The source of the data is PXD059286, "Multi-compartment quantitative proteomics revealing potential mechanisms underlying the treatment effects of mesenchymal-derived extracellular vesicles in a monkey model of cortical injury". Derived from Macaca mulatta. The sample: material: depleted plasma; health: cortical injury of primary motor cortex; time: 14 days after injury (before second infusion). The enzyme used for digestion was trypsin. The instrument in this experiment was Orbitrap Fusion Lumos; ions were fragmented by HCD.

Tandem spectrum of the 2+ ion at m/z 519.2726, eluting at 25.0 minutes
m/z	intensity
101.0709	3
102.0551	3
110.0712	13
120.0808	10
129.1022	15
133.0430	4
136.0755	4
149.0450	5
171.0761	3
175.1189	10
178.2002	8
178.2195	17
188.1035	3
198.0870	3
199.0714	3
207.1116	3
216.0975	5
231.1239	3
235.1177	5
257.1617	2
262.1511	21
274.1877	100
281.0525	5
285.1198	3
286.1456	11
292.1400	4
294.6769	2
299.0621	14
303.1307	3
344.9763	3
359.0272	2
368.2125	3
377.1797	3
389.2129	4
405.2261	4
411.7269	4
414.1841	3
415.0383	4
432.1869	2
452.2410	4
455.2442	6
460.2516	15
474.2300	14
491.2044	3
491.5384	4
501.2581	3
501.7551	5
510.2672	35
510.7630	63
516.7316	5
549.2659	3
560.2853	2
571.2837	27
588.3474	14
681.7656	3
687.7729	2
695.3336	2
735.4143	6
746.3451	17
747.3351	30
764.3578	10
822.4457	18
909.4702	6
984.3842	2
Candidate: QSSFKADVR
Match confidence: confident
Modified residues: none
Chemical formula: C44H72N14O15
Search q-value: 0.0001
Measured neutral mass: 1036.531 Da
Stretches of unproven order: none
Peak assignments: 101.0709 a1; 120.0808 imm F; 175.1189 y1; 188.1035 a2; 198.0870 b2-H2O; 199.0714 b2-NH3; 216.0975 b2; 257.1617 y2-NH3; 274.1877 y2; 285.1198 b3-H2O; 294.6769 y5²⁺; 303.1307 b3; 368.2125 y6²⁺; 389.2129 y3; 411.7269 y7²⁺; 432.1869 b4-H2O; 455.2442 y8²⁺; 460.2516 y4; 510.2672 precursor-H2O²⁺; 510.7630 precursor-NH3²⁺; 560.2853 b5-H2O; 588.3474 y5; 735.4143 y6; 746.3451 b7-H2O; 747.3351 b7-NH3; 764.3578 b7; 822.4457 y7; 909.4702 y8